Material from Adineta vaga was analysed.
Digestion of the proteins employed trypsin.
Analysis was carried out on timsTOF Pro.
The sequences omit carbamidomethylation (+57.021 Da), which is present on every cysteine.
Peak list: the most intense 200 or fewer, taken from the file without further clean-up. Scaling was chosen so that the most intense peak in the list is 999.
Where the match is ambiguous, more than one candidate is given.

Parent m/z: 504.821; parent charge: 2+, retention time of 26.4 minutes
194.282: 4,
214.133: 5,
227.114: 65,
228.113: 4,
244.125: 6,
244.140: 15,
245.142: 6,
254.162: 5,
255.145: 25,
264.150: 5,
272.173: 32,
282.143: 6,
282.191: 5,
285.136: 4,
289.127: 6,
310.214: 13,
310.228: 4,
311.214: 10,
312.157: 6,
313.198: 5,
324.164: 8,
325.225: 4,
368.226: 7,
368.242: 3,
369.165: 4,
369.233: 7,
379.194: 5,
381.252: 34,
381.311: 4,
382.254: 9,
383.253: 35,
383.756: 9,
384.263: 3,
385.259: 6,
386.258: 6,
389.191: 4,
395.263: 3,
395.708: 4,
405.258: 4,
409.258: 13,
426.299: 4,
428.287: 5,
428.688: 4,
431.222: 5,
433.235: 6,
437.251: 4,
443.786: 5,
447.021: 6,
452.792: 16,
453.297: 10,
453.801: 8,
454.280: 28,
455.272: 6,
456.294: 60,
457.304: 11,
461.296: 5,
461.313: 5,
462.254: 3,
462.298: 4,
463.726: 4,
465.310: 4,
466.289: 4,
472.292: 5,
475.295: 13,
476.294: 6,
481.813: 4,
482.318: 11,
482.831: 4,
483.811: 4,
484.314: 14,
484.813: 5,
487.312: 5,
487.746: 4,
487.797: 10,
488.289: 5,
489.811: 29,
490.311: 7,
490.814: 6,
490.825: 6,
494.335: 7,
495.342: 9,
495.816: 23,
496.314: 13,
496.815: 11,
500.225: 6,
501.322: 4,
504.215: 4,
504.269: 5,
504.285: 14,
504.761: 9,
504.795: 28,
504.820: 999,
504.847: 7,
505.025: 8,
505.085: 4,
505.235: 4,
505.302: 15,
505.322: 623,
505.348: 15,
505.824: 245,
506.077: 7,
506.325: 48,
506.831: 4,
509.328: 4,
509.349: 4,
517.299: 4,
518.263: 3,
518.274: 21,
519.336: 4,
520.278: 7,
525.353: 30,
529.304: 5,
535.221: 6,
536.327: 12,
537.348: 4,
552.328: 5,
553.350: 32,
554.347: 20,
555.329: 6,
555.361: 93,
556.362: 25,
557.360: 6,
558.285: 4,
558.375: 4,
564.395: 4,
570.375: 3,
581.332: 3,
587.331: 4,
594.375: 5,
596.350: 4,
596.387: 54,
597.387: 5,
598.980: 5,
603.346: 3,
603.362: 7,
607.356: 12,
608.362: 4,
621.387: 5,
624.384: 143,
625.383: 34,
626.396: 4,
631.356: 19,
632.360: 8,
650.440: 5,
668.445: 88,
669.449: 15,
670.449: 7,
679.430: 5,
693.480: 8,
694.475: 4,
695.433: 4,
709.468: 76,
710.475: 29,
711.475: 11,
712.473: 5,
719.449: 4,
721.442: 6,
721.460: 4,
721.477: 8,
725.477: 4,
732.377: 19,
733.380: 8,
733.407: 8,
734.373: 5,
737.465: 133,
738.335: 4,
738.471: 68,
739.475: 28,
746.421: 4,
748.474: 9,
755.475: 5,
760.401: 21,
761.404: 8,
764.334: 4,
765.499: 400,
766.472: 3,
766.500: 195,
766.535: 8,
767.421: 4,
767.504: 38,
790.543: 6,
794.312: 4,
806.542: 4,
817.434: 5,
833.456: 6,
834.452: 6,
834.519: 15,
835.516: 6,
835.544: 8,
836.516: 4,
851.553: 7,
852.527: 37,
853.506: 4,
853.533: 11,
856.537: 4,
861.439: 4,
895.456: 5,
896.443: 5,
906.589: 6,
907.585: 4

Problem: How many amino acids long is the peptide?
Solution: Number of residues: 9.

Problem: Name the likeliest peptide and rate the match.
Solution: SRPLVALPR (prob. 0.99)

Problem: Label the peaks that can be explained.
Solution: 504.820 is precursor(2+), 765.499 is y7, 766.500 is y7 iso1, 624.384 is b6, 737.465 is b7, 555.361 is y5, 668.445 is y6, 709.468 is a7, 738.471 is b7 iso1, 227.114 is b2-NH3, 456.294 is y4, 596.387 is a6, 767.504 is y7 iso2, 383.253 is y7(2+), 381.252 is internal PLVA, 625.383 is b6 iso1, 553.350 is b5, 272.173 is y2, 525.353 is a5, 710.475 is a7 iso1, 454.280 is b4, 739.475 is b7 iso2, 255.145 is y2-NH3, 556.362 is y5 iso1, 495.816 is precursor-H2O(2+), 452.792 is y8-NH3(2+), 834.519 is b8, 669.449 is y6 iso1, 244.140 is b2, 310.214 is internal PLV, 496.314 is precursor-H2O(2+) iso1, 409.258 is b8-NH3(2+), 536.327 is b5-NH3, 607.356 is b6-NH3, 711.475 is a7 iso2, 496.815 is precursor-H2O(2+) iso2, 453.297 is y8-NH3(2+) iso1, 382.254 is internal PLVA iso1, 748.474 is y7-NH3, 383.756 is y7(2+) iso1, 324.164 is b3-NH3, 453.801 is y8-NH3(2+) iso2, 670.449 is y6 iso2, 368.226 is y3-NH3, 494.335 is internal PLVAL, 385.259 is y3, 835.516 is b8 iso1, 557.360 is y5 iso2, 597.387 is a6 iso1, 712.473 is a7 iso3, 461.296 is y8(2+), 254.162 is y2-H2O, 313.198 is a3, 836.516 is b8 iso2, 437.251 is b4-NH3, 608.362 is b6-NH3 iso1, 719.449 is b7-H2O

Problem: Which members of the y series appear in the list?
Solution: y2, y3, y4, y5, y6, y7 and y8.